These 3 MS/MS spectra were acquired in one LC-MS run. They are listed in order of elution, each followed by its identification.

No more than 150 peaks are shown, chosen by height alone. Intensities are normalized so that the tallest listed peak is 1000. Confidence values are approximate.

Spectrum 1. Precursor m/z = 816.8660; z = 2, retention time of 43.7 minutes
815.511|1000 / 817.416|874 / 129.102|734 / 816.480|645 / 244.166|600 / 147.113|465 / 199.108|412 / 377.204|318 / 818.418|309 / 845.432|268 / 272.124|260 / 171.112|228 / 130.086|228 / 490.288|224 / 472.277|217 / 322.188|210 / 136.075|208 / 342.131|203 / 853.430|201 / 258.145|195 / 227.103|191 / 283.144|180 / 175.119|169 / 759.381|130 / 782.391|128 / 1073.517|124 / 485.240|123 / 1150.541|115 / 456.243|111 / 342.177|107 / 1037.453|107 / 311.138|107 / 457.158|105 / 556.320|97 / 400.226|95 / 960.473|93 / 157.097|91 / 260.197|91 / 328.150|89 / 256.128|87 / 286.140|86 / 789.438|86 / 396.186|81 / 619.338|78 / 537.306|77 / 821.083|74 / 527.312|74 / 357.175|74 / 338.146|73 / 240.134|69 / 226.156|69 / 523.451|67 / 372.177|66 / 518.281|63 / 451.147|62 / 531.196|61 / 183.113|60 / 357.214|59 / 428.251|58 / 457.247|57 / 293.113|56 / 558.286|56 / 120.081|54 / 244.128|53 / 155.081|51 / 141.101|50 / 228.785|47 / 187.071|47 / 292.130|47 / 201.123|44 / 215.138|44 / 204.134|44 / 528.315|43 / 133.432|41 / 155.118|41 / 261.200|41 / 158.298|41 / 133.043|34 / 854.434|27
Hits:
- TPEDDGYAYEITEK via the M+2 peak 99%
Chemical formula: C71H103N15O29 | Residues the ladder does not order: T1-P2, G6-Y7, Y9-E10, T12-E13
Matched peaks: 129.102 = y1-H2O, 130.086 = y1-NH3, 136.075 = Imm-Y, 147.113 = y1, 171.112 = a2, 199.108 = b2, 258.145 = y2-H2O, 292.130 = internal-GYA, 328.150 = b3, 342.131 = internal-PED, 377.204 = y3, 451.147 = internal-DDGY, 457.158 = internal-PEDD, 472.277 = y4-H2O, 490.288 = y4, 782.391 = y6, 853.430 = y7, 854.434 = y7 isotope, 1073.517 = y9

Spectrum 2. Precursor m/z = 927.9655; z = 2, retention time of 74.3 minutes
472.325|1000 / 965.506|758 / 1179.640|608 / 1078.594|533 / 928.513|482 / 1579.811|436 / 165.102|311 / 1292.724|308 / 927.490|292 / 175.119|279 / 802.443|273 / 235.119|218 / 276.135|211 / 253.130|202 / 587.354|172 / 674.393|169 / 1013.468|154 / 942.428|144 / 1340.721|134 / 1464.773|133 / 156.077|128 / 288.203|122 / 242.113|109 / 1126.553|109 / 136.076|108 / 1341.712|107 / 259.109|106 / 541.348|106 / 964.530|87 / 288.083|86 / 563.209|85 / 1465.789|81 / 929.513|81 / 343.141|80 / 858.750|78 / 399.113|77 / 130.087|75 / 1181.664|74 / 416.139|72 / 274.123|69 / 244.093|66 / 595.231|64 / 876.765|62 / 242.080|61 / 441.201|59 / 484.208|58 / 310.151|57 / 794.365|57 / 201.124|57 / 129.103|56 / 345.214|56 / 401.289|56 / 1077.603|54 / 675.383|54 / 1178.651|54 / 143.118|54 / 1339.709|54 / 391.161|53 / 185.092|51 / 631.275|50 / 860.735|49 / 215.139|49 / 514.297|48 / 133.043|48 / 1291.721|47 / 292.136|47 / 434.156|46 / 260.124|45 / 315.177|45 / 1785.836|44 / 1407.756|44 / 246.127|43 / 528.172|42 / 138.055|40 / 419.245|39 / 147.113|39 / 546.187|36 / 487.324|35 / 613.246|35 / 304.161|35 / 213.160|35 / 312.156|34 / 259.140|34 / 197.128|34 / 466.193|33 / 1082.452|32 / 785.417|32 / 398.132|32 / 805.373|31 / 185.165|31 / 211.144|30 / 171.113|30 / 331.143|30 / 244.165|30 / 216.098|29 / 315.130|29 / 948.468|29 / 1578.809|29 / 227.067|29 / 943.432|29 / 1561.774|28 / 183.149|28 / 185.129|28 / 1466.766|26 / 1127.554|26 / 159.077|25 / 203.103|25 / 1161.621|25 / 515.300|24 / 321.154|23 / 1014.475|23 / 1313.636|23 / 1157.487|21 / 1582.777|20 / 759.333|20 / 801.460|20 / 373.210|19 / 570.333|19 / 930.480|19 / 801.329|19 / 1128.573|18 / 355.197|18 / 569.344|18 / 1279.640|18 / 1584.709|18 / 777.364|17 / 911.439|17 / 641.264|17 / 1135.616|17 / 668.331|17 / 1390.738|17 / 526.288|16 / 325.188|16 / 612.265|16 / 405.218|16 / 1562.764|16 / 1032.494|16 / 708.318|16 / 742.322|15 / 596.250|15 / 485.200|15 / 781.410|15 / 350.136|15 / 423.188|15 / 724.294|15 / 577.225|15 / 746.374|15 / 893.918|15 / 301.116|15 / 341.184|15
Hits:
- FQDGDLTLYQSN[Deamidated]AILR 99%
Chemical formula: C82H127N21O28 | Precursor error: +0.3 ppm | Residues the ladder does not order: F1-Q2, Q10-S11
Matched peaks: 136.076 = Imm-Y, 175.119 = y1, 185.129 = internal-AI, 197.128 = internal-LT-H2O, 215.139 = internal-LT, 216.098 = internal-QS, 244.093 = internal-QD, 259.109 = b2-NH3, 276.135 = b2, 288.083 = internal-DGD, 288.203 = y2, 301.116 = internal-QDG, 391.161 = b3, 401.289 = y3, 416.139 = internal-QDGD, 472.325 = y4, 546.187 = b5-NH3, 563.209 = b5, 570.333 = y5-NH3, 587.354 = y5, 759.333 = b7-H2O, 785.417 = y7-NH3, 802.443 = y7, 965.506 = y8, 1078.594 = y9, 1161.621 = y10-H2O, 1179.640 = y10, 1292.724 = y11, 1390.738 = y12-NH3, 1407.756 = y12, 1464.773 = y13, 1561.774 = y14-H2O, 1562.764 = y14-H2O isotope, 1579.811 = y14

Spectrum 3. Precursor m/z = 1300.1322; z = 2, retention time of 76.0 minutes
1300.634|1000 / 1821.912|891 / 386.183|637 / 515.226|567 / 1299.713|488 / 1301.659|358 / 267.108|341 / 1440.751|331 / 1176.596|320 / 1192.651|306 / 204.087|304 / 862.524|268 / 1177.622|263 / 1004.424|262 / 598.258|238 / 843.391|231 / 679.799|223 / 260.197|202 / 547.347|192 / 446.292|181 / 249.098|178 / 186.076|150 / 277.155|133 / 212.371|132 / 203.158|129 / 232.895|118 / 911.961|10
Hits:
- TFHETLNC[Carbamidomethyl]C[Carbamidomethyl]GSNTLTTLTTSVLK via the M+1 peak 90%
Chemical formula: C109H180N30O39S2 | Residues the ladder does not order: T1-H3, T5-N7, C8-T15, T16-T18, S20-V21, L22-K23
Matched peaks: 260.197 = y2, 386.183 = b3, 446.292 = y4, 515.226 = b4, 547.347 = y5, 598.258 = b5-H2O, 843.391 = b7, 862.524 = y8

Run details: Sample from Ovis aries. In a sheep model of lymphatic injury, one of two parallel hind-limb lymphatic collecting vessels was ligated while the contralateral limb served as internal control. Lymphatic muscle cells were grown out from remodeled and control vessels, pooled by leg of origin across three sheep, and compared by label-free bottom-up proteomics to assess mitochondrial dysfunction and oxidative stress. Primary lymphatic muscle cells (passages 5-7) lysed in 8 M urea/2% SDS/ammonium bicarbonate, sonicated, reduced, alkylated, trypsin digested; label-free LC-MS/MS on Q Exactive Plus (spectral counting and MS1 area). The sample: material: primary lymphatic muscle cells (cultured); medium: DMEM high glucose with 10% fetal bovine serum; pooling: cells pooled from three sheep by leg of origin. Digestion was done with trypsin.